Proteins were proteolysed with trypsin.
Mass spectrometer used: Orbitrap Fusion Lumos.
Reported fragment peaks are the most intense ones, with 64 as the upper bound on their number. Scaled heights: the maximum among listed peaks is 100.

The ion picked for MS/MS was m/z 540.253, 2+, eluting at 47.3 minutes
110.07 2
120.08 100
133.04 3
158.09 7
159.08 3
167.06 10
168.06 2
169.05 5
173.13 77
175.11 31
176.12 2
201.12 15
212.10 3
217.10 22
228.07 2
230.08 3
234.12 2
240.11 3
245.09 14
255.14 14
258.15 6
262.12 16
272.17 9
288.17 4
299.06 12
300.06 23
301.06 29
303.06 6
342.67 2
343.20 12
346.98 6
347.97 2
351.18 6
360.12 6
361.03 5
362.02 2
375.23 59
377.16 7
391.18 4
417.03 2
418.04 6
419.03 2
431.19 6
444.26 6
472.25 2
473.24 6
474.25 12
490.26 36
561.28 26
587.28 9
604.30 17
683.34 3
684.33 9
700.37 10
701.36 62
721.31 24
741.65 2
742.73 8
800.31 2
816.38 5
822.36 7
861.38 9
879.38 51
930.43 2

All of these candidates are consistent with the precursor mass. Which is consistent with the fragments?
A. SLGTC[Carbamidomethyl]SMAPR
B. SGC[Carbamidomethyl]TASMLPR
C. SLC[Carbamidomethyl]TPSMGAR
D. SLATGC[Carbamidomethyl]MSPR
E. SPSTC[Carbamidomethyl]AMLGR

A fits best. Series b and y, matched ions: 8 for A, 1 for B, 2 for C, 4 for D and 0 for E.

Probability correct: 99%
Ion assignments:
272.17	y2 +PR
474.25	y4 +MA
561.28	y5 +S
721.31	y6 +C[Carbamidomethyl]
822.36	y7 +T
879.38	y8 +G
201.12	b2 +SL
258.15	b3 +G
158.09	y1-NH3
255.14	y2-NH3
861.38	y8-H2O
431.19	y8-H2O^2
173.13	a2
133.04	Imm-C(cam)